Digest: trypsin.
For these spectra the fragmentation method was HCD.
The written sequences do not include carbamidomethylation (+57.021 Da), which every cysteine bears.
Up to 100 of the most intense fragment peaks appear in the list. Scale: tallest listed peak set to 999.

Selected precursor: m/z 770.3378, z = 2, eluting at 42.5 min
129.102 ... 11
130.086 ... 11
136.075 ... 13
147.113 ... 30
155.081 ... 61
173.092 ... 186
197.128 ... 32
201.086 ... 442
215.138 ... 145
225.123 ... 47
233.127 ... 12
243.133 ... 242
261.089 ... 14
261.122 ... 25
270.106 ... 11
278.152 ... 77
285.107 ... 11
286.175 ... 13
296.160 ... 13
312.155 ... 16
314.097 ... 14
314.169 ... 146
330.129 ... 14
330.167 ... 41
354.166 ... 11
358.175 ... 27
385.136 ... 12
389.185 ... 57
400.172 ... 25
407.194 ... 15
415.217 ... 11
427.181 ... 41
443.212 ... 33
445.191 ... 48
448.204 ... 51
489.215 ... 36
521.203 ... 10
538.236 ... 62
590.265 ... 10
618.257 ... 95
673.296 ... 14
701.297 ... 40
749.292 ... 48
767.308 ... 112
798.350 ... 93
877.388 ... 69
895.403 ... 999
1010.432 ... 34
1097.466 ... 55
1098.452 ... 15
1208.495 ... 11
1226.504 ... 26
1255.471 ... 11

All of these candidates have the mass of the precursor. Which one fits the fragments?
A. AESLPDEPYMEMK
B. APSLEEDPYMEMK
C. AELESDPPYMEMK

Option C. How many b and y ions does each candidate match? 7 for A, 6 for B and 14 for C.

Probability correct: 99%
Matched peaks: {"129.102": "y1-18", "130.086": "y1-17", "136.075": "Imm-Y", "147.113": "y1", "173.092": "a2", "201.086": "b2", "215.138": "internal EL-28", "225.123": "internal EL-18", "243.133": "internal EL", "261.089": "internal ME", "261.122": "y2-17", "278.152": "y2", "286.175": "a3", "296.160": "b3-18", "312.155": "internal LES-18", "314.169": "b3", "330.167": "internal LES", "358.175": "internal PPY", "389.185": "y3-18", "407.194": "y3", "415.217": "a4", "443.212": "b4", "445.191": "internal LESD", "448.204": "y7^2", "489.215": "internal PPYM", "521.203": "y4-17", "538.236": "y4", "618.257": "internal PPYME", "701.297": "y5", "798.350": "y6", "877.388": "y7-18", "895.403": "y7", "1010.432": "y8", "1097.466": "y9", "1208.495": "y10-18", "1226.504": "y10"}